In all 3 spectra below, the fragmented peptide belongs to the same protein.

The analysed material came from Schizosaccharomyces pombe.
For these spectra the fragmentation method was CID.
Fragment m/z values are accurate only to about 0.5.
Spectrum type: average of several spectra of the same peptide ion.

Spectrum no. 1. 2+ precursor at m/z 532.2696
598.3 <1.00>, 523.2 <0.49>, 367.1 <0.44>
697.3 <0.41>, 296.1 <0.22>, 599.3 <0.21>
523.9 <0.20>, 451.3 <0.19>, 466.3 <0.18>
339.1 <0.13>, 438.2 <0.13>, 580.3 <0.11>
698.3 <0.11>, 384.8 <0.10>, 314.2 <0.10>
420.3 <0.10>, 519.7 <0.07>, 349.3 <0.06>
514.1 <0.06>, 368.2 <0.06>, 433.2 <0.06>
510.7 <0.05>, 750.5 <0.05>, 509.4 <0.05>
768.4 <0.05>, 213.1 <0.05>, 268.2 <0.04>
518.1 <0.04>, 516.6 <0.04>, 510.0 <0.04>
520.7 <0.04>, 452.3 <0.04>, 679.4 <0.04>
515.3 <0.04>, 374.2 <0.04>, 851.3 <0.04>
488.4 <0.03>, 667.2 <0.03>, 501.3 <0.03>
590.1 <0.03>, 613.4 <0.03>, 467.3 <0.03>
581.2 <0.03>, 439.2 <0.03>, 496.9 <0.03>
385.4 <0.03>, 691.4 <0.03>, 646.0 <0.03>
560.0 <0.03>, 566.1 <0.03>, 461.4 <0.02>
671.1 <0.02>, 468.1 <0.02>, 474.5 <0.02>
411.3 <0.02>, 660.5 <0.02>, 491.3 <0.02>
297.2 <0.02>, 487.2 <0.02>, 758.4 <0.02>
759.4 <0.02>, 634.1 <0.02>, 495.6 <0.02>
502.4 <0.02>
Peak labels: y2 at 213.1 | a3 at 268.2 | b3 at 296.1 | y3 at 314.2 | a4 at 339.1 | b4 at 367.1 | b4 M+1 at 368.2 | y7 2+ at 384.8 | y8 2+ at 420.3 | y4-H2O at 433.2 | a5 at 438.2 | y4 at 451.3 | y4 M+1 at 452.3 | b5 at 466.3 | b5 M+1 at 467.3 | precursor-H2O 2+ at 523.2 | y5-H2O at 580.3 | y5-H2O M+1 at 581.2 | y5 at 598.3 | y5 M+1 at 599.3 | b6 at 613.4 | y6-H2O at 679.4 | y6 at 697.3 | y6 M+1 at 698.3 | y7 at 768.4
Peptide candidates: {"Q(-17.03)LAAVFHTHG": "99%"}

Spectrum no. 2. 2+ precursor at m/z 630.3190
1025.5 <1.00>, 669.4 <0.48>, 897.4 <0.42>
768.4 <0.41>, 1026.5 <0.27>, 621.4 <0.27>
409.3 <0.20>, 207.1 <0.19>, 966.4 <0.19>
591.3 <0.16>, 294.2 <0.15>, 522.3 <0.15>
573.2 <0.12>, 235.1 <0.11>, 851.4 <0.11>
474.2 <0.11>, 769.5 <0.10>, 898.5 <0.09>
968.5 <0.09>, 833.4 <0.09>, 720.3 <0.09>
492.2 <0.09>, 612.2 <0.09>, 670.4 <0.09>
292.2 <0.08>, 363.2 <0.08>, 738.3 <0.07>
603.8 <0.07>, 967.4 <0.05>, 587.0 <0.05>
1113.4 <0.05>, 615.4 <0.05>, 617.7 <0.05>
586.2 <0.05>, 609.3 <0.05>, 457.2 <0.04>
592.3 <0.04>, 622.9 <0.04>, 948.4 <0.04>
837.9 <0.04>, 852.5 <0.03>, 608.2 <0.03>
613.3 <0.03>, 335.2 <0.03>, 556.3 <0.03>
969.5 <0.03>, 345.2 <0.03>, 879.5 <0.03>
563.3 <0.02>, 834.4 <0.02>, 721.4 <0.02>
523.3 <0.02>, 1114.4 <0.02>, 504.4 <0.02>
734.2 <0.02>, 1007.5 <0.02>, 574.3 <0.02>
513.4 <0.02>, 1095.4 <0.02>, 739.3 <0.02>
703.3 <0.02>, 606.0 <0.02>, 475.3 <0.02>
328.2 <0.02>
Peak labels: a2 at 207.1 | b2 at 235.1 | b3 at 292.2 | y2 at 294.2 | b4-H2O at 345.2 | b4 at 363.2 | y3 at 409.3 | b5-H2O at 474.2 | b5-H2O M+1 at 475.3 | b5 at 492.2 | y9 2+ at 513.4 | y4 at 522.3 | y4 M+1 at 523.3 | a6 at 563.3 | b6-H2O at 573.2 | b6-H2O M+1 at 574.3 | b6 at 591.3 | b6 M+1 at 592.3 | precursor-H2O 2+ at 621.4 | y5 at 669.4 | y5 M+1 at 670.4 | b7-H2O at 720.3 | b7-H2O M+1 at 721.4 | b7 at 738.3 | b7 M+1 at 739.3 | y6 at 768.4 | y6 M+1 at 769.5 | b8-H2O at 833.4 | b8-H2O M+1 at 834.4 | b8 at 851.4 | b8 M+1 at 852.5 | y7-H2O at 879.5 | y7 at 897.4 | y7 M+1 at 898.5 | b9-H2O at 948.4 | b9 at 966.4 | b9 M+1 at 967.4 | y8 at 968.5 | y8 M+1 at 969.5 | y9-H2O at 1007.5 | y9 at 1025.5 | y9 M+1 at 1026.5 | b10 at 1113.4 | b10 M+1 at 1114.4
Peptide candidates: {"SFGAEVFLDFK": "99%"}

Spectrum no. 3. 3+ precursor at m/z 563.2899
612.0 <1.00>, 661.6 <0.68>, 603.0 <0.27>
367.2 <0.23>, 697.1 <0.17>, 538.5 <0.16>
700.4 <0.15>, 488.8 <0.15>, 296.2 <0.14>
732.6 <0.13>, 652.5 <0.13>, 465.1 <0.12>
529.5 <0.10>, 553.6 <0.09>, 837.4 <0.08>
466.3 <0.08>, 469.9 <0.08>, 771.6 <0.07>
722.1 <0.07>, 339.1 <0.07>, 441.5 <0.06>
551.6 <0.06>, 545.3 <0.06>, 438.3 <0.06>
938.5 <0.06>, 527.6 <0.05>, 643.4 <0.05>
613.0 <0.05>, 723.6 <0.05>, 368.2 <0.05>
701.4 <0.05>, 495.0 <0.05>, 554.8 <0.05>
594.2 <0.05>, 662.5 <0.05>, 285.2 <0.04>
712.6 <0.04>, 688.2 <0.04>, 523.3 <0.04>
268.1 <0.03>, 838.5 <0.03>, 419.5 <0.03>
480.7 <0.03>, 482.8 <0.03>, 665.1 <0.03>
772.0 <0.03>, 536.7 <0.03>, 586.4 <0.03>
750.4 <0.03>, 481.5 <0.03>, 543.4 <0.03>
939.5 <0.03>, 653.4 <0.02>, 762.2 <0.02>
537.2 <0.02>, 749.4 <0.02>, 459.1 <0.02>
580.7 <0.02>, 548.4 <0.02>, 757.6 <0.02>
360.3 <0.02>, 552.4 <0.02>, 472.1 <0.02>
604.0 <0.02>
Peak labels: b3 at 296.2 | y3 at 360.3 | b4 at 367.2 | b4 M+1 at 368.2 | y13 3+ at 465.1 | y9 2+ at 469.9 | y14 3+ at 488.8 | b10 2+ at 523.3 | y10-H2O 2+ at 529.5 | y10 2+ at 538.5 | y5 at 586.4 | y11-H2O 2+ at 603.0 | y11 2+ at 612.0 | y6 at 643.4 | y12-H2O 2+ at 652.5 | y12 2+ at 661.6 | y13 2+ at 697.1 | y7 at 700.4 | y7 M+1 at 701.4 | y14 2+ at 732.6 | b7 at 750.4 | y8 at 837.4 | y8 M+1 at 838.5 | y9 at 938.5 | y9 M+1 at 939.5
Peptide candidates: {"Q(-17.03)LAAVFHTHGGPENVK": "99%"}

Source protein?
Alcohol dehydrogenase (adh1, P00332).

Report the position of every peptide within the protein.
QLAAVFHTHG (7-16), QLAAVFHTHGGPENVK (7-22), SFGAEVFLDFK (215-225).

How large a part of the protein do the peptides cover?
27 of 350 residues; coverage 8%.